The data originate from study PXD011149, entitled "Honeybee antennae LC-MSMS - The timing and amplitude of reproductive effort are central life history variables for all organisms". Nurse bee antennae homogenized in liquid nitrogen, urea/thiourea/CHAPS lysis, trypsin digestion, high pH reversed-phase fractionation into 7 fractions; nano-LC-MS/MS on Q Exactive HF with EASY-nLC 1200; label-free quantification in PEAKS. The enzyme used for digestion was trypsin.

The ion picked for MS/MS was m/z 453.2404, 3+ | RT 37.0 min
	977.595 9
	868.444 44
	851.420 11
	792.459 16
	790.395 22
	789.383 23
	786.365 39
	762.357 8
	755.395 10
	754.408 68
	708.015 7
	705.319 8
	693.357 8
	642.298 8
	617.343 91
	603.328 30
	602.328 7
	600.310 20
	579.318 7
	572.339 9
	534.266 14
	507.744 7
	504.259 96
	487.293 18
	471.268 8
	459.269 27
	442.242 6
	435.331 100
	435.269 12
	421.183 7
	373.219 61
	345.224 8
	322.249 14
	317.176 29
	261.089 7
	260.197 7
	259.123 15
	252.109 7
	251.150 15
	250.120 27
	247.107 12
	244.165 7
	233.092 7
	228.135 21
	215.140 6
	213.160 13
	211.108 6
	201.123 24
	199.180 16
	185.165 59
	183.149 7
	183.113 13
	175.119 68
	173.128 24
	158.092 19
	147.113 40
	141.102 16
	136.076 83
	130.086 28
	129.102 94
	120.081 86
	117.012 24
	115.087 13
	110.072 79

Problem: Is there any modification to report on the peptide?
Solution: No, there is none to report.

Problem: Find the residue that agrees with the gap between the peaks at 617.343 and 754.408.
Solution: The difference is 137.065, which corresponds to histidine (H), residue mass 137.059.

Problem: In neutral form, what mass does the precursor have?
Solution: It is 1356.699 Da, since (m/z − 1.00728) × 3 gives that value.

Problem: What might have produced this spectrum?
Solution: VLNYNHLMPTR
Estimated confidence: very high, 99%

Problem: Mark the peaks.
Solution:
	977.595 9 unassigned
	868.444 44 y7
	851.420 11 y7-17
	792.459 16 unassigned
	790.395 22 unassigned
	789.383 23 unassigned
	786.365 39 unassigned
	762.357 8 unassigned
	755.395 10 unassigned
	754.408 68 y6
	708.015 7 unassigned
	705.319 8 unassigned
	693.357 8 unassigned
	642.298 8 unassigned
	617.343 91 y5
	603.328 30 unassigned
	602.328 7 unassigned
	600.310 20 unassigned
	579.318 7 unassigned
	572.339 9 unassigned
	534.266 14 unassigned
	507.744 7 y8-17^2+
	504.259 96 y4
	487.293 18 unassigned
	471.268 8 unassigned
	459.269 27 unassigned
	442.242 6 unassigned
	435.331 100 unassigned
	435.269 12 unassigned
	421.183 7 unassigned
	373.219 61 y3
	345.224 8 unassigned
	322.249 14 unassigned
	317.176 29 unassigned
	261.089 7 unassigned
	260.197 7 unassigned
	259.123 15 unassigned
	252.109 7 int NH
	251.150 15 int HL
	250.120 27 unassigned
	247.107 12 unassigned
	244.165 7 unassigned
	233.092 7 unassigned
	228.135 21 int LN
	215.140 6 unassigned
	213.160 13 b2
	211.108 6 unassigned
	201.123 24 unassigned
	199.180 16 unassigned
	185.165 59 a2
	183.149 7 unassigned
	183.113 13 unassigned
	175.119 68 y1
	173.128 24 unassigned
	158.092 19 y1-17
	147.113 40 unassigned
	141.102 16 unassigned
	136.076 83 Imm-Y
	130.086 28 unassigned
	129.102 94 unassigned
	120.081 86 unassigned
	117.012 24 unassigned
	115.087 13 unassigned
	110.072 79 Imm-H

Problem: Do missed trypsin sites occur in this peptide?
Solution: None present.